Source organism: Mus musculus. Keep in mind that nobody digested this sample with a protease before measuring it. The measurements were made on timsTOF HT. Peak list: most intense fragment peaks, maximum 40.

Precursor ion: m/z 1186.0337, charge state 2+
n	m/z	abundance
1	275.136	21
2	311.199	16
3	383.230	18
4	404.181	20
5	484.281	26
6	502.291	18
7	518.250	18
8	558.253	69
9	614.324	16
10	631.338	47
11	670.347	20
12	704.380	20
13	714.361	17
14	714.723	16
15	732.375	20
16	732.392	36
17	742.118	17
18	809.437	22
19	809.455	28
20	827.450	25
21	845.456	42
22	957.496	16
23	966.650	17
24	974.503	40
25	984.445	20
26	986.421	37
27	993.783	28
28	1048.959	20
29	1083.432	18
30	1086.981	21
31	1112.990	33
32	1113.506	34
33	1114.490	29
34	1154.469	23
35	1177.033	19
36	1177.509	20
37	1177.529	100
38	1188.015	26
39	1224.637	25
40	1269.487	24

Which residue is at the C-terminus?
Q, that is, glutamine.

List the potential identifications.
1) LSSLTETIEGADAEDGHSPGEQQ | 0.99

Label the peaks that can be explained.
ion	m/z
y(2)+	275.136
b(4)-H2O+	383.230
y(3)+	404.181
b(5)-H2O+	484.281
b(5)+	502.291
y(5)+	558.253
b(6)+	631.338
a(7)+	704.380
b(7)-H2O+	714.361
b(7)+	732.375
b(8)-H2O+	827.450
b(8)+	845.456
b(9)+	974.503
b(20)++	984.445
b(21)++	1048.959
y(10)+	1083.432
b(22)++	1112.990
y(11)+	1154.469
precursor-H2O++	1177.033
precursor-NH3++	1177.509
y(12)+	1269.487

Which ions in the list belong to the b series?
b5, b6, b7, b8, b9, b20, b21 and b22.

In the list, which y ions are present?
y2, y3, y5, y10, y11 and y12.

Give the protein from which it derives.
Complement factor B (Cfb, P04186), residues 232 to 254 (other genes whose proteins hold it: 1).

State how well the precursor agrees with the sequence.
m/z (calc) = 1186.0302; error = +2.9 ppm.